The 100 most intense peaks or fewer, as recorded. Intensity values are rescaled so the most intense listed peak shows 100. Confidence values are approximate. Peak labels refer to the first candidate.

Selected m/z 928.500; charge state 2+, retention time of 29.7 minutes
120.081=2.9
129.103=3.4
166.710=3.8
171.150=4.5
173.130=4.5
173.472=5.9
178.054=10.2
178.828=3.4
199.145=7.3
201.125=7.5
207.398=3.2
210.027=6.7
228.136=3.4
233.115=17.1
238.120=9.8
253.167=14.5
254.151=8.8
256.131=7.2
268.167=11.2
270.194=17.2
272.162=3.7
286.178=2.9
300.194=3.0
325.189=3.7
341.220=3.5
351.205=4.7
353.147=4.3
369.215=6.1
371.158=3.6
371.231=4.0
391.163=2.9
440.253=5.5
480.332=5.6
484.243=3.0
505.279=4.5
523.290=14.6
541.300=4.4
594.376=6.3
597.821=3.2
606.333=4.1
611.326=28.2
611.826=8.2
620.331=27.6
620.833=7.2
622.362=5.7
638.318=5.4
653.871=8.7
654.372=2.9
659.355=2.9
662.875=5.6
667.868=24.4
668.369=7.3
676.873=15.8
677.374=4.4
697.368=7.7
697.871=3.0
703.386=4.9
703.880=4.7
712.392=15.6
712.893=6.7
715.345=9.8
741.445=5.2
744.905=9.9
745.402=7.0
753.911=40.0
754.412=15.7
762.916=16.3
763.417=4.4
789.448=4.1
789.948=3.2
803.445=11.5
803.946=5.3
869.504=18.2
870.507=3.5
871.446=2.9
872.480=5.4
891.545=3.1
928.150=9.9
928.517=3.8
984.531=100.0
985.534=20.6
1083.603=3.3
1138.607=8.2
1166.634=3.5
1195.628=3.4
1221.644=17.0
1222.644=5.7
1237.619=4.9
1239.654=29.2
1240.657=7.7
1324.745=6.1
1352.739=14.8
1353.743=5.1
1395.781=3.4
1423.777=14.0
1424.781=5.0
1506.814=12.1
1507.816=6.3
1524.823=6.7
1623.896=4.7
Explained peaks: 233.115 -> y2 +VD, 872.480 -> y9, 270.194 -> b2 +LR, 480.332 -> b4 +PI, 594.376 -> b5 +N, 741.445 -> b6 +F, 869.504 -> b7 +Q, 984.531 -> b8 +D, 541.300 -> b9^2 +P, 1138.607 -> b10 +G, 1239.654 -> b11 +T, 620.331 -> b11^2, 1352.739 -> b12 +I, 676.873 -> b12^2, 1423.777 -> b13 +A, 712.392 -> b13^2, 1524.823 -> b14 +T, 762.916 -> b14^2, 1623.896 -> b15 +V, 253.167 -> b2-17, 1221.644 -> b11-18, 611.326 -> b11-18^2, 667.868 -> b12-18^2, 703.386 -> b13-18^2, 1506.814 -> b14-18, 753.911 -> b14-18^2, 803.445 -> b15-18^2, 1324.745 -> a12, 1395.781 -> a13, 171.150 -> VV-28 internal, 173.130 -> TV-28 internal, 199.145 -> VV internal, 201.125 -> TV internal, 228.136 -> IN internal, 238.120 -> PGT-18 internal, 254.151 -> GTI-18 internal, 256.131 -> PGT internal, 268.167 -> TIA-18 internal, 272.162 -> GTI internal, 286.178 -> TIA internal, 300.194 -> TVV internal, 325.189 -> PIN internal, 369.215 -> PGTI internal, 371.158 -> DPGT internal, 371.231 -> ATVV internal, 391.163 -> FQD internal, 440.253 -> PGTIA internal, 715.345 -> PINFQD internal, 120.081 -> imm. F, 611.826 -> b11-18^2+i, 620.833 -> b11^2+i, 668.369 -> b12-18^2+i, 677.374 -> b12^2+i, 712.893 -> b13^2+i, 754.412 -> b14-18^2+i, 763.417 -> b14^2+i, 803.946 -> b15-18^2+i, 870.507 -> b7+i, 985.534 -> b8+i, 1222.644 -> b11-18+i, 1240.657 -> b11+i, 1353.743 -> b12+i, 1424.781 -> b13+i, 1507.816 -> b14-18+i
Call: LRPINFQDPGTIATVVD (99%)
Intensity explained: 80%
Bond coverage: 13 of 16
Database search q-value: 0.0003
Source protein: Hypothetical (Monoheme) protein (KsCSTR_07900, Q1PZE7)
Residues: 181-197
Taxon: Kuenenia stuttgartiensis
Measured neutral mass: 1854.985 Da
Cleavage: one end was not made by the enzyme

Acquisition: Material from Candidatus Kuenenia stuttgartensis was analysed. Experimental condition: run type: fraction series; strain: CSTR1; material: cell extract; extract: size exclusion fraction F3 (0.5 mL); fraction: F3. Enzyme used for proteolysis: trypsin. The measurements used Orbitrap Fusion as the mass spectrometer and HCD for fragmentation.